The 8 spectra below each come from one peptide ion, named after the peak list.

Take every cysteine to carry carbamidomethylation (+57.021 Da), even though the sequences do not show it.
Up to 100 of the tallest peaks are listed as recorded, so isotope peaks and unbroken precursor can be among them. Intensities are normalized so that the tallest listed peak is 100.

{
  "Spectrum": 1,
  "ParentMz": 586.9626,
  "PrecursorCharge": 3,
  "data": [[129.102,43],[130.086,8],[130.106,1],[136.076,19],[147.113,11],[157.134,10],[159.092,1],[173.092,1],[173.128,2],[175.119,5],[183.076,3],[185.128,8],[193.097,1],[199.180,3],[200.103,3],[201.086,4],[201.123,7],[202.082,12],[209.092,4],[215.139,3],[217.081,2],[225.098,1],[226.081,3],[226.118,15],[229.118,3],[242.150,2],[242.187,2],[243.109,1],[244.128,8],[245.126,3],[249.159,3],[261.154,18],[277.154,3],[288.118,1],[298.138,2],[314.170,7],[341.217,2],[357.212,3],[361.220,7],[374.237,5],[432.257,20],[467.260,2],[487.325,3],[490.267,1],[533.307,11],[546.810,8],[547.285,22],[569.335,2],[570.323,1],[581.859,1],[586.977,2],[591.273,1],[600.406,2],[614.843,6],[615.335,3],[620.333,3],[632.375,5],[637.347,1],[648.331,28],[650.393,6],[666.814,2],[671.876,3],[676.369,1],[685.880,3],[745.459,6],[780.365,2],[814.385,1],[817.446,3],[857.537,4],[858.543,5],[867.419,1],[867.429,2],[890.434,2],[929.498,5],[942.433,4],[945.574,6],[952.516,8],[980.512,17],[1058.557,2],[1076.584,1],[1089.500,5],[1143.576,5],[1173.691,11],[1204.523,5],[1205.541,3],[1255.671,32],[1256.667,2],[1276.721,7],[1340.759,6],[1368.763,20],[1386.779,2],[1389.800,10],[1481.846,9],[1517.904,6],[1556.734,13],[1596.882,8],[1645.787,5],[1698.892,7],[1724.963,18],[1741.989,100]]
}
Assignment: IAELKDFYMTDAVSR (firm)
Peak identities: 175.119 = y1 | 361.220 = y3 | 432.257 = y4 | 547.285 = y5 | 648.331 = y6 | 942.433 = y8 | 1089.500 = y9 | 1204.523 = y10 | 666.814 = y11^2+ | 1645.787 = y14 | 185.128 = b2 | 314.170 = b3 | 817.446 = b7 | 980.512 = b8 | 245.126 = y2-NH3 | 1556.734 = y13-H2O | 814.385 = y14-H2O^2+ | 157.134 = a2 | 952.516 = a8 | 288.118 = TDA internal | 357.212 = LKD internal | 136.076 = imm. Y

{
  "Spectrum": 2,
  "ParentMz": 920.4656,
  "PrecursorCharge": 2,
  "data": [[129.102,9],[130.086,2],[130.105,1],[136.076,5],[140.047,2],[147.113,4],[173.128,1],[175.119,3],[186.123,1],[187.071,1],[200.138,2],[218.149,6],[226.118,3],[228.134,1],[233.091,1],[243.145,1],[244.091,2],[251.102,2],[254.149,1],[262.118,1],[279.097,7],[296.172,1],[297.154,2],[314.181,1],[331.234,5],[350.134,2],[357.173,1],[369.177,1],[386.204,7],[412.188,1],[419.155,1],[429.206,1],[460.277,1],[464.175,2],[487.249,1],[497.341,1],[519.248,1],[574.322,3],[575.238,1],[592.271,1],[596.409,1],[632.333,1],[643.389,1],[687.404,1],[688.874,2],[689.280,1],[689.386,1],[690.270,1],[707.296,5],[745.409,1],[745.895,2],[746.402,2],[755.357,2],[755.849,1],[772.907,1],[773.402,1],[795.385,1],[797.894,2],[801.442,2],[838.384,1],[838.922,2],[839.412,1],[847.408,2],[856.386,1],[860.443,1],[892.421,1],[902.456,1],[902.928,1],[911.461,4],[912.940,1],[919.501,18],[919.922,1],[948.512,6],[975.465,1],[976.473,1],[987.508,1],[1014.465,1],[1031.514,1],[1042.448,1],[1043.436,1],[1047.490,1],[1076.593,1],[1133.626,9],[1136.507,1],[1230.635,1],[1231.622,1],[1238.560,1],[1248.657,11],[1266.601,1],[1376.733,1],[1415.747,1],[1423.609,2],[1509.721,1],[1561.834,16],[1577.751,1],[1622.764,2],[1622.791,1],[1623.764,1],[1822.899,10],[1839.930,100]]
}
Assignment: YDANKDGKFNLNELAK (firm)
Peak identities: 147.113 = y1 | 218.149 = y2 | 331.234 = y3 | 460.277 = y4 | 574.322 = y5 | 687.404 = y6 | 801.442 = y7 | 948.512 = y8 | 1076.593 = y9 | 1133.626 = y10 | 1248.657 = y11 | 1376.733 = y12 | 688.874 = y12^2+ | 745.895 = y13^2+ | 1561.834 = y14 | 838.922 = y15^2+ | 279.097 = b2 | 350.134 = b3 | 464.175 = b4 | 592.271 = b5 | 707.296 = b6 | 892.421 = b8 | 1266.601 = b11 | 755.357 = b13^2+ | 1622.764 = b14 | 847.408 = b15^2+ | 129.102 = y1-H2O | 130.086 = y1-NH3 | 200.138 = y2-H2O | 1230.635 = y11-H2O | 1231.622 = y11-NH3 | 772.907 = y14-NH3^2+ | 575.238 = b5-NH3 | 689.280 = b6-H2O | 690.270 = b6-NH3 | 1136.507 = b10-NH3 | 251.102 = a2 | 911.461 = precursor-H2O^2+ | 186.123 = GK internal | 187.071 = DA internal | 228.134 = NL internal | 243.145 = NK internal | 244.091 = NE internal | 262.118 = FN internal | 314.181 = ANK internal | 357.173 = LNE internal | 429.206 = DANK internal | 136.076 = imm. Y | 130.105 = y1-H2O iso1 | 746.402 = y13^2+ iso1 | 773.402 = y14-NH3^2+ iso1 | 1623.764 = b14 iso1

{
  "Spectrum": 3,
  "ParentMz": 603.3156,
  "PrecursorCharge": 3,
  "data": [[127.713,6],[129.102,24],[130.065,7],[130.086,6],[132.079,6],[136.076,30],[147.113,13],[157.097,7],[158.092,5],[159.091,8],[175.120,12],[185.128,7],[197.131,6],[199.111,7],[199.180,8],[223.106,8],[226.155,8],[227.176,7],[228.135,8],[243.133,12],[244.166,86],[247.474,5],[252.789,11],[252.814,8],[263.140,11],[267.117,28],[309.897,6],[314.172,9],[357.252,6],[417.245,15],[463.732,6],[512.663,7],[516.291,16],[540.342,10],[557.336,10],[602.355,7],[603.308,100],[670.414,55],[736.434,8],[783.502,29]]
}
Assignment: MYGDAAMTALILEALPK (good)
Peak identities: 147.113 = y1 | 244.166 = y2 | 357.252 = y3 | 557.336 = y5 | 670.414 = y6 | 783.502 = y7 | 129.102 = y1-H2O | 130.086 = y1-NH3 | 226.155 = y2-H2O | 267.117 = a2 | 185.128 = AL internal | 199.180 = LI-CO internal | 227.176 = LI internal | 243.133 = LE internal | 314.172 = LEA internal | 136.076 = imm. Y

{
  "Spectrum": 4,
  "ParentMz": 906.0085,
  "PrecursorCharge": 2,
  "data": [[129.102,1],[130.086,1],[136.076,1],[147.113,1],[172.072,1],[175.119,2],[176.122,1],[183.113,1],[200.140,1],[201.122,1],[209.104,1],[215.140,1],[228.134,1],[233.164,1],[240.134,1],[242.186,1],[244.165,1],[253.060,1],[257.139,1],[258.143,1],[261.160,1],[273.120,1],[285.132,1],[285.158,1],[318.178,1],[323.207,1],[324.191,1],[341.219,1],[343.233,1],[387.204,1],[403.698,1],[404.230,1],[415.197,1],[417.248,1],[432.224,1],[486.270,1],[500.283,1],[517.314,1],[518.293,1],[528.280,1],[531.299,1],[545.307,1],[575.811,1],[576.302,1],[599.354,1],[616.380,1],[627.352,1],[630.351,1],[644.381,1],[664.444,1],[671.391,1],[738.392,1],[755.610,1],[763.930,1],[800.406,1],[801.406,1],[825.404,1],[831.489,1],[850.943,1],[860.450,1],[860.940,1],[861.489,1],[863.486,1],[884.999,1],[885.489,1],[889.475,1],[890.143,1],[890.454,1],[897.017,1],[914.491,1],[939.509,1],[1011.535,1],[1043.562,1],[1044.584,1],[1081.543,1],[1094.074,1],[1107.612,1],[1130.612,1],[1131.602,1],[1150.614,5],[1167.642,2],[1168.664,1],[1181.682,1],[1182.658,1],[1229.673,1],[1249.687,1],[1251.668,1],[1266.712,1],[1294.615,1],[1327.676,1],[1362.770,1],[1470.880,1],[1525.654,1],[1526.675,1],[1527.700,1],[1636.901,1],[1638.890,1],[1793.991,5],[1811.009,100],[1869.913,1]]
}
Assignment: GNLFLVPNGIRPVMQR (good)
Peak identities: 175.119 = y1 | 630.351 = y5 | 1167.642 = y10 | 1266.712 = y11 | 763.930 = y13^2+ | 172.072 = b2 | 285.158 = b3 | 432.224 = b4 | 545.307 = b5 | 644.381 = b6 | 1181.682 = b11 | 1636.901 = b15 | 939.509 = y8-NH3 | 1150.614 = y10-NH3 | 575.811 = y10-NH3^2+ | 1249.687 = y11-NH3 | 1362.770 = y12-NH3 | 415.197 = b4-NH3 | 528.280 = b5-NH3 | 627.352 = b6-NH3 | 404.230 = a4 | 517.314 = a5 | 616.380 = a6 | 897.017 = precursor-H2O^2+ | 1811.009 = precursor | 176.122 = y1 iso1

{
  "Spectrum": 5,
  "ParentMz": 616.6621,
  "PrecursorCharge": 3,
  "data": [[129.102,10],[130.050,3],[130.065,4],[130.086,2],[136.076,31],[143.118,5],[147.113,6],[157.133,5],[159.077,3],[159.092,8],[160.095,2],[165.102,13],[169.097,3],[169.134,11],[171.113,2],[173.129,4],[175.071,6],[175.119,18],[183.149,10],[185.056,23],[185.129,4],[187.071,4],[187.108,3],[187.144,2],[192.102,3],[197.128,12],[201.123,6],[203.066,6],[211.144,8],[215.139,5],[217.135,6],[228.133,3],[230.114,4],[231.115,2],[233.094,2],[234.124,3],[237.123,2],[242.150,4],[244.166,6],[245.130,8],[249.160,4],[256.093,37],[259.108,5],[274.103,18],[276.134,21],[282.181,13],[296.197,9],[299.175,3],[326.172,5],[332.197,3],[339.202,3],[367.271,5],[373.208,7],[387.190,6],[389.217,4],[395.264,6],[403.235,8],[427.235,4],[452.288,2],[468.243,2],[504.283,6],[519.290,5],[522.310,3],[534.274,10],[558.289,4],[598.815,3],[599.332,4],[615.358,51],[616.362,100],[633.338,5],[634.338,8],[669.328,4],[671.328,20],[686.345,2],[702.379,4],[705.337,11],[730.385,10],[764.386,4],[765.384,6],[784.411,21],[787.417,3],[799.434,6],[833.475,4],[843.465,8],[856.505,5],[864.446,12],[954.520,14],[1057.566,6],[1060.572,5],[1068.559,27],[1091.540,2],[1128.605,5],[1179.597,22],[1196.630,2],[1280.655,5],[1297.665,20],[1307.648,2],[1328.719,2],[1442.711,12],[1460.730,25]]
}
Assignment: FQIMTVADVLDPGTGKR (good)
Peak identities: 175.119 = y1 | 730.385 = y7 | 843.465 = y8 | 1057.566 = y10 | 1128.605 = y11 | 1328.719 = y13 | 276.134 = b2 | 389.217 = b3 | 299.175 = y6-H2O^2+ | 259.108 = b2-NH3

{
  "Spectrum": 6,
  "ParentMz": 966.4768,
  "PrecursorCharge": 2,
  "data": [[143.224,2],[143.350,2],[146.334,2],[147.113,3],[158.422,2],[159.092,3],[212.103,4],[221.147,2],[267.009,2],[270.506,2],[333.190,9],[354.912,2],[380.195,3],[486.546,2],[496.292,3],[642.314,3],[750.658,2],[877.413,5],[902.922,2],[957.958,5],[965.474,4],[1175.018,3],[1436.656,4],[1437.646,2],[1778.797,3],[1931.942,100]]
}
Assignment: KGPNVSETEIGNGGTSAWK (good)
Peak identities: 147.113 = y1 | 333.190 = y2 | 877.413 = y9 | 1436.656 = y14 | 496.292 = b5 | 642.314 = b13^2+ | 380.195 = b4-NH3 | 957.958 = precursor-NH3^2+ | 1931.942 = precursor | 159.092 = imm. W

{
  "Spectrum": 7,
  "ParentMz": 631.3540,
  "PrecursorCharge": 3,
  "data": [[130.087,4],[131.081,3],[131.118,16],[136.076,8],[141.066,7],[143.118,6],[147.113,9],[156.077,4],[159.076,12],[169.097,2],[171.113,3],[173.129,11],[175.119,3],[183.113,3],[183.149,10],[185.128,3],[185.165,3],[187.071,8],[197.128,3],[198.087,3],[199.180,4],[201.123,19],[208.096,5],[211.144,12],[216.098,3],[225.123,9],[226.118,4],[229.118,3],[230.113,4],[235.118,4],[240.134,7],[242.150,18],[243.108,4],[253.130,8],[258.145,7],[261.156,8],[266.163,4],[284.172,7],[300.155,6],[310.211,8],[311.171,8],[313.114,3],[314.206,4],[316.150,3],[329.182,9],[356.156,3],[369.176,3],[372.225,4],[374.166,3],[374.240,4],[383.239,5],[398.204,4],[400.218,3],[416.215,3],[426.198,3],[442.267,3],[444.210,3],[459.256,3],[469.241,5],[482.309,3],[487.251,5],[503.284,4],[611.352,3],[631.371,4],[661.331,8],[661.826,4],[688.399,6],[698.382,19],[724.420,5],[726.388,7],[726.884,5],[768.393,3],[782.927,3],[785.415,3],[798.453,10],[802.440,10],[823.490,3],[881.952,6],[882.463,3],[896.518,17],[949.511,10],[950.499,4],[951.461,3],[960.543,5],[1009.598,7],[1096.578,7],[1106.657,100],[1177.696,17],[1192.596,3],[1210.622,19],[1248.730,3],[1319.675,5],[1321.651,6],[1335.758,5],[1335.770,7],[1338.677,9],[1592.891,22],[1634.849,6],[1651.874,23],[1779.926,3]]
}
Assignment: ADLSGISAAPLVVSEVVHK (firm)
Peak identities: 147.113 = y1 | 284.172 = y2 | 383.239 = y3 | 482.309 = y4 | 611.352 = y5 | 698.382 = y6 | 896.518 = y8 | 1009.598 = y9 | 1106.657 = y10 | 1177.696 = y11 | 1248.730 = y12 | 1335.758 = y13 | 1592.891 = y16 | 187.071 = b2 | 300.155 = b3 | 444.210 = b5 | 130.087 = y1-NH3 | 266.163 = y2-H2O | 369.176 = b4-H2O | 426.198 = b5-H2O | 768.393 = b9-H2O | 159.076 = a2 | 416.215 = a5 | 230.113 = SAA internal | 240.134 = AAP internal | 258.145 = LSG internal | 310.211 = PLV internal | 316.150 = DLS internal | 329.182 = GISA internal

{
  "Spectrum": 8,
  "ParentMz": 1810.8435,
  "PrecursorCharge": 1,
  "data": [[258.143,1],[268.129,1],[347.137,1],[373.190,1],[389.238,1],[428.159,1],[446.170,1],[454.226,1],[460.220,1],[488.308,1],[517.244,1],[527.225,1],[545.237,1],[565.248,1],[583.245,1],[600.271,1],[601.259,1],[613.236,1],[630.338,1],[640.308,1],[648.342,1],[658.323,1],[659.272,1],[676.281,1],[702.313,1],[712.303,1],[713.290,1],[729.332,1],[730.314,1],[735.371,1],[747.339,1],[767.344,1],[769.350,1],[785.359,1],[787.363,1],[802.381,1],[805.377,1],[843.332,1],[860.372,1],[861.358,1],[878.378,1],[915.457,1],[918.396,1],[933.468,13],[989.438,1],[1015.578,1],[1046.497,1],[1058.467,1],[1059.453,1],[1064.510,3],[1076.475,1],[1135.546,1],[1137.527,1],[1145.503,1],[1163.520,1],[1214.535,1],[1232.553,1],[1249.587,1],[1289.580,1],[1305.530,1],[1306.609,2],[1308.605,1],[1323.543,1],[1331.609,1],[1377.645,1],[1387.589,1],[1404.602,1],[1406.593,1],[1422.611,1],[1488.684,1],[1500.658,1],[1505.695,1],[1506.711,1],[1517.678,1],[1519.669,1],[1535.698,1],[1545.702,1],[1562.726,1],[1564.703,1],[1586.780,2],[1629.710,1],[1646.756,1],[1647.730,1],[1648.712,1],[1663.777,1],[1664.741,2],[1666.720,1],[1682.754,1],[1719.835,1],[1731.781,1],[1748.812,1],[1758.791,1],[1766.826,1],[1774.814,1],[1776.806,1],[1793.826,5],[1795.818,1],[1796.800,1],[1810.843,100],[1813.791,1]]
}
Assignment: FTGQAGNAMPTSCVLEK (firm)
Peak identities: 389.238 = y3 | 488.308 = y4 | 648.342 = y5 | 735.371 = y6 | 933.468 = y8 | 1064.510 = y9 | 1135.546 = y10 | 1249.587 = y11 | 1306.609 = y12 | 1377.645 = y13 | 1505.695 = y14 | 1562.726 = y15 | 1663.777 = y16 | 747.339 = b8 | 878.378 = b9 | 1076.475 = b11 | 1163.520 = b12 | 1323.543 = b13 | 1422.611 = b14 | 1535.698 = b15 | 1664.741 = b16 | 258.143 = y2-H2O | 915.457 = y8-H2O | 1046.497 = y9-H2O | 1232.553 = y11-NH3 | 1289.580 = y12-NH3 | 1488.684 = y14-NH3 | 1545.702 = y15-NH3 | 729.332 = b8-H2O | 730.314 = b8-NH3 | 860.372 = b9-H2O | 861.358 = b9-NH3 | 1058.467 = b11-H2O | 1059.453 = b11-NH3 | 1145.503 = b12-H2O | 1305.530 = b13-H2O | 1404.602 = b14-H2O | 1517.678 = b15-H2O | 1793.826 = precursor-NH3 | 1810.843 = precursor | 347.137 = SCV internal | 373.190 = CVL internal | 446.170 = PTSC internal | 460.220 = SCVL internal | 545.237 = PTSCV internal | 658.323 = PTSCVL internal | 1506.711 = y14 iso1

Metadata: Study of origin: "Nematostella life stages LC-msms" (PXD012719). The sample comes from Nematostella vectensis. Digestion protease: trypsin. Data were collected on Q Exactive. Charge deconvolution was applied to those fragments whose charge was readable.